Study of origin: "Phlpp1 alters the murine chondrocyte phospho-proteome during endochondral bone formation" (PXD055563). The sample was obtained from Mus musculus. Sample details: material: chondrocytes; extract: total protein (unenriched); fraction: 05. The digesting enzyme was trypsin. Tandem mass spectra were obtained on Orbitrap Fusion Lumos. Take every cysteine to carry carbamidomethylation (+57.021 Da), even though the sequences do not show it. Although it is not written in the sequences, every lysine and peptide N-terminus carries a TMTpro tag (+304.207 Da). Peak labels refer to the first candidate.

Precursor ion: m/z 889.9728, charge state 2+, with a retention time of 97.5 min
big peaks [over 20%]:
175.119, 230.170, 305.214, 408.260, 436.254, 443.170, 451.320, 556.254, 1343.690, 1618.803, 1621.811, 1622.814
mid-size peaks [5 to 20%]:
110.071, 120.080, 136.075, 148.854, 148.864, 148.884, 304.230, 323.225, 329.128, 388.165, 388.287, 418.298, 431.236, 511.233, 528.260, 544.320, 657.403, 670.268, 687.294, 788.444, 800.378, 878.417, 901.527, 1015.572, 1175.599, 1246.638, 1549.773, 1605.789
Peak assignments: 175.12 y1, 431.24 y4, 544.32 y5, 657.40 y6, 788.44 y7, 901.53 y8, 1015.57 y9, 1175.60 y10, 1246.64 y11, 1343.69 y12, 436.25 b1, 878.42 b5, 408.26 a1, 329.13 PAC internal, 388.17 CNI internal, 443.17 PACN internal, 556.25 PACNI internal, 687.29 PACNIM internal, 305.21 tag ion
Putative IDs:
1) MPACNIMLLGAQR: very high
Chemical formula: C69[13C]7H132N20[15N]2O20S3; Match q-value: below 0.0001; Protein: U4/U6 small nuclear ribonucleoprotein Prp31 (Prpf31, Q8CCF0); Residues: 244-256; Order not shown by the fragments: G10-Q12